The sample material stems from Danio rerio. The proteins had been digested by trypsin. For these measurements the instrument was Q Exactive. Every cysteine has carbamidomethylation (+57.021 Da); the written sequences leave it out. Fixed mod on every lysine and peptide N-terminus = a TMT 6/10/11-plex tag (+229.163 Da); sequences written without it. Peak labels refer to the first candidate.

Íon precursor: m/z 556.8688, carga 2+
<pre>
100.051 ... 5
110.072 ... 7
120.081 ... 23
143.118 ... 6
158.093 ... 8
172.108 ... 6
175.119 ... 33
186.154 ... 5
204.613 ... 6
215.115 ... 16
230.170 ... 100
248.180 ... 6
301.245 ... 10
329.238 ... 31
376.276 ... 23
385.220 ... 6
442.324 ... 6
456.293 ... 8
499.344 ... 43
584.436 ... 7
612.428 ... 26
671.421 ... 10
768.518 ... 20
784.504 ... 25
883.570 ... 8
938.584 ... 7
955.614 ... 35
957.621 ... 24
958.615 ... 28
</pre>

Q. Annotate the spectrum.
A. 175.119 [y1 +R], 671.421 [y7], 784.504 [y8 +L], 329.238 [b1 +V], 442.324 [b2 +L], 499.344 [b3 +G], 612.428 [b4 +I], 768.518 [b6 +VG], 158.093 [y1-NH3], 215.115 [y2-NH3], 385.220 [y4-NH3], 301.245 [a1], 584.436 [a4], 230.170 [cleaved tag]

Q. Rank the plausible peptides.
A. VLGIVGLGR
Conf.: 0.99

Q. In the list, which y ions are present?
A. y1, y7 and y8.